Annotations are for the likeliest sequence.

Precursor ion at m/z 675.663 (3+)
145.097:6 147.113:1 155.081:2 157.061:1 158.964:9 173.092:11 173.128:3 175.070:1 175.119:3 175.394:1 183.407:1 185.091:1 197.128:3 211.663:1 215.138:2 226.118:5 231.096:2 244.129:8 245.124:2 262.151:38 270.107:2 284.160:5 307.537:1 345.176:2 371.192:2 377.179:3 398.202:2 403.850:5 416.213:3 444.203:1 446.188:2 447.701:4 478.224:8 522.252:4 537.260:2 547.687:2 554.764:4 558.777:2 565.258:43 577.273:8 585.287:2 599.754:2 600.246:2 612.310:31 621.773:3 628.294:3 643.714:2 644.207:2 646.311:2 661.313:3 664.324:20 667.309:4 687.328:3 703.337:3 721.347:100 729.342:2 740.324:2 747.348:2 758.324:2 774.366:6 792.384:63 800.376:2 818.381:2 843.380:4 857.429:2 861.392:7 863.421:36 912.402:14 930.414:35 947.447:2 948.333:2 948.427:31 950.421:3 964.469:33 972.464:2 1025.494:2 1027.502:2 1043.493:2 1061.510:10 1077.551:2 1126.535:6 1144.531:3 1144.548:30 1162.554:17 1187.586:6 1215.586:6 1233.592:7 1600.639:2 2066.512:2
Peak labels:
175.119  y1 +R
262.151  y2 +S
377.179  y3 +D
478.224  y4 +T
565.258  y5 +S
664.324  y6 +V
721.347  y7 +G
792.384  y8 +A
863.421  y9 +A
964.469  y10 +T
1077.551  y11 +I
173.092  b2 +AT
416.213  b4 +DK
687.328  b7 +PSS
774.366  b8 +S
861.392  b9 +S
948.427  b10 +S
1061.510  b11 +I
1162.554  b12 +T
1233.592  b13 +A
245.124  y2-17
646.311  y6-18
703.337  y7-18
947.447  y10-17
661.313  y14-17^2+
155.081  b2-18
270.107  b3-18
398.202  b4-18
843.380  b9-18
930.414  b10-18
1043.493  b11-18
522.252  b11-18^2+
1144.548  b12-18
1215.586  b13-18
145.097  a2
157.061  internal SS-18
175.070  internal SS
185.091  internal PS
197.128  internal IT-18
215.138  internal IT
244.129  internal DK
345.176  internal TDK
446.188  internal PSSSS
Best candidate: ATDKPSSSSSITAAGVSTDSR, 0.99
Calculated monoisotopic mass: 2023.9658 Da | Bond coverage: 16 of 20 | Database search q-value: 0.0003 | Source protein: Zinc-ribbon domain-containing protein (NVIE_018880, A0A060HRI8) | Stretches of unproven order: A1-T2, D3-K4, P5-S7

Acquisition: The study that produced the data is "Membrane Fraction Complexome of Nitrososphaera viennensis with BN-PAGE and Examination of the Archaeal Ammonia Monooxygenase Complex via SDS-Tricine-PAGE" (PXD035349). The specimen is from Nitrososphaera viennensis EN76. Recorded for this sample: strain: EN76; material: membrane fraction; medium: freshwater medium with ammonium chloride and pyruvate; setting: continuous bioreactor culture; extract: n-dodecyl-beta-D-maltoside solubilised membrane proteins, gel bands. Proteolytic enzyme: trypsin. Acquisition instrument: Q Exactive HF. Note that fragments of known charge are reported as if singly charged.